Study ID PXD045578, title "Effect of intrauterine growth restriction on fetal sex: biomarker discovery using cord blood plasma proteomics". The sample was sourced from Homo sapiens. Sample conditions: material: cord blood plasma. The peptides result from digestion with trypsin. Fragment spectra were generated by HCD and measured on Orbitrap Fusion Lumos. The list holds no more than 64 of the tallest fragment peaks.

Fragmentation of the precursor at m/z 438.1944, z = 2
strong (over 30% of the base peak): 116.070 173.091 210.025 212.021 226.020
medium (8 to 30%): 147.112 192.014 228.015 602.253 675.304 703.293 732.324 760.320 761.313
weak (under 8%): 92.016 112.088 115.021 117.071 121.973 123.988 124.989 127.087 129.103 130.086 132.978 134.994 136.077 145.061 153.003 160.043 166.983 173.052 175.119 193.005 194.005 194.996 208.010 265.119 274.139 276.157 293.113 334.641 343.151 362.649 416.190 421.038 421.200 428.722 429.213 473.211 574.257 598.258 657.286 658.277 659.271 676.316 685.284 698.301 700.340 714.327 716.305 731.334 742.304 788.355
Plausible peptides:
1. SGDRGETGP, probability 0.99
Formula: C33H54N12O16 | Calculated monoisotopic mass: 874.3781 Da | Mass error: -4.4 ppm | Bonds covered: 7 of 8 | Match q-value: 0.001 | Protein: Collagen alpha-1(I) chain (COL1A1, P02452) | Protein positions: 1063-1071 | Neutral mass: 874.374 Da | Order taken from the database: D3-R4
Peak annotations:
112.088	immonium R-NH3
116.070	y(1)
145.061	b(2)
173.091	y(2)
274.139	y(3)
293.113	b(6)-NH3++
343.151	b(7)-H2O++
416.190	b(4)
473.211	b(5)
574.257	a(6)
602.253	b(6)
675.304	a(7)
685.284	b(7)-H2O
703.293	b(7)
731.334	y(7)
732.324	a(8)
742.304	b(8)-H2O
760.320	b(8)
788.355	y(8)